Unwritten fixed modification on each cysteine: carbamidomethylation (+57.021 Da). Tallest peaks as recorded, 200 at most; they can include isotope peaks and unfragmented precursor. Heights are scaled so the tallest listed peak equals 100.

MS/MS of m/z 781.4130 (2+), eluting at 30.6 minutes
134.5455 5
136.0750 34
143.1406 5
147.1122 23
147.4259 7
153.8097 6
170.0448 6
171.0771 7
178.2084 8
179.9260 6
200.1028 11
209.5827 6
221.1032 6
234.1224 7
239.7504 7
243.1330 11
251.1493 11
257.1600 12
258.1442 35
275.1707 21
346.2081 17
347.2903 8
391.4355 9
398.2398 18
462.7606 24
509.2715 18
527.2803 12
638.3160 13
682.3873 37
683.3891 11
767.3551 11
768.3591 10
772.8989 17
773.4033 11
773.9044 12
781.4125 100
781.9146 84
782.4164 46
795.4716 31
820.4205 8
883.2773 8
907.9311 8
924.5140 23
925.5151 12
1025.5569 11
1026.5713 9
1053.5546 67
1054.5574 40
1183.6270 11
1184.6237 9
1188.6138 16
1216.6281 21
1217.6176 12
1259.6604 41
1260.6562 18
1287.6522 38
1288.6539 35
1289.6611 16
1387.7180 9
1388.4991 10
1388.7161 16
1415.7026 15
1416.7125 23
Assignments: y1 +K = 147.1122, y2 +Q = 275.1707, y3 +A = 346.2081, y4 +Y = 509.2715, y5 +E = 638.3160, y6 +E = 767.3551, b6 = 682.3873, b7 +I = 795.4716, b7 2+ = 398.2398, b8 +E = 924.5140, b8 2+ = 462.7606, b9 +E = 1053.5546, b9 2+ = 527.2803, b10 +Y = 1216.6281, b11 +A = 1287.6522, b12 +Q = 1415.7026, y2-H2O = 257.1600, y2-NH3 = 258.1442, y11-NH3 = 1259.6604, y12-H2O = 1387.7180, a9 = 1025.5569, p-NH3 2+ = 772.8989, p 2+ = 781.4125, int AQ = 200.1028, int IE = 243.1330, Imm-Y = 136.0750, b6 isotope = 683.3891, y6 isotope = 768.3591, p-NH3 2+ isotope = 773.4033, p-NH3 2+ 2nd isotope = 773.9044, p 2+ isotope = 781.9146, p 2+ 2nd isotope = 782.4164, b8 isotope = 925.5151, b9 isotope = 1054.5574, y11-NH3 isotope = 1260.6562, b11 isotope = 1288.6539, b11 2nd isotope = 1289.6611, b12 isotope = 1416.7125
Plausible peptides:
- REVSPIIEEYAQK [0.99]
Modifications: none
Chemical formula: C69H112N18O23
Monoisotopic mass: 1560.8148 Da
Precursor mass error: -2.1 ppm
Intensity explained: 82%
Cleavages seen: 7 of 12
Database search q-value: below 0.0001
Protein: glutaryl-CoA dehydrogenase (ETF) (Fjoh_1290, A5FKE5)
Organism: Flavobacterium johnsoniae
Precursor neutral mass: 1560.811 Da
Order taken from the database: R1-I6

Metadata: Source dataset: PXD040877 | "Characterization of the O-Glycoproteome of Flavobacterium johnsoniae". Sample: Flavobacterium johnsoniae UW101. Conditions of this sample: strain: UW101; extract: SDS-PAGE gel bands, trypsin digest. The enzyme used for digestion was trypsin. For these measurements the instrument was Orbitrap Fusion Lumos.